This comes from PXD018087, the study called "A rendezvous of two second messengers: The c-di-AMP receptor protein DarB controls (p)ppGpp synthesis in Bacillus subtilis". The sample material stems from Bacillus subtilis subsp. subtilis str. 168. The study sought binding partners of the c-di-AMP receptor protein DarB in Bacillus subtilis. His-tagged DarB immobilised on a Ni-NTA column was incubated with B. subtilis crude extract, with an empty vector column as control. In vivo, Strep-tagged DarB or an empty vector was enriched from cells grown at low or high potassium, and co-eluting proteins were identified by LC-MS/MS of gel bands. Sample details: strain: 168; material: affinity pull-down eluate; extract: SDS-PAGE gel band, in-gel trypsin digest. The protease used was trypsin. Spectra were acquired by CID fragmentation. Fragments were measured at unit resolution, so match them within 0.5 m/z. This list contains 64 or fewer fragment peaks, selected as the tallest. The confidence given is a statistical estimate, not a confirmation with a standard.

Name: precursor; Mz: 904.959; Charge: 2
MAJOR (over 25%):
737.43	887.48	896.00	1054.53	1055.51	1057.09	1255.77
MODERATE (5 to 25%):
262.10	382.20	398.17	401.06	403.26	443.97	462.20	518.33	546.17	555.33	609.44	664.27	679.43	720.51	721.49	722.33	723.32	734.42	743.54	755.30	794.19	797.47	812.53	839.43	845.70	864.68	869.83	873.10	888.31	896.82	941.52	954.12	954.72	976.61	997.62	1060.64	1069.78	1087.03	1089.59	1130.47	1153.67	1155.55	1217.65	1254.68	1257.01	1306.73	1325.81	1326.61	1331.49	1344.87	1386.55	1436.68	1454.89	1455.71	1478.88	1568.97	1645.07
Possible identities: {"QLLEATVGQFM[Oxidation]IEADK": "firm"}
Explained intensity: 34% | Cleavages seen: 8 of 15 | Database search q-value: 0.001 | Protein: Cyclic di-AMP receptor B (darB, O31698) | Position in protein: 8-23 | Species: Bacillus subtilis | Neutral mass: 1807.903 Da | Termini: one end was not made by the enzyme | Order not shown by the fragments: Q1-L3, Q9-I12, E13-A14, D15-K16
Peak annotations: 1054.53 (y9); 737.43 (b7-H2O); 896.00 (p-H2O(2+)); 1055.51 (y9 iso1); 1153.67 (y10); 1436.68 (y13-H2O); 812.53 (b8); 1254.68 (y11); 262.10 (y2); 997.62 (y8); 1454.89 (y13); 1455.71 (y13 iso1); 1325.81 (y12); 555.33 (b5); 1217.65 (b11-NH3); 462.20 (y4)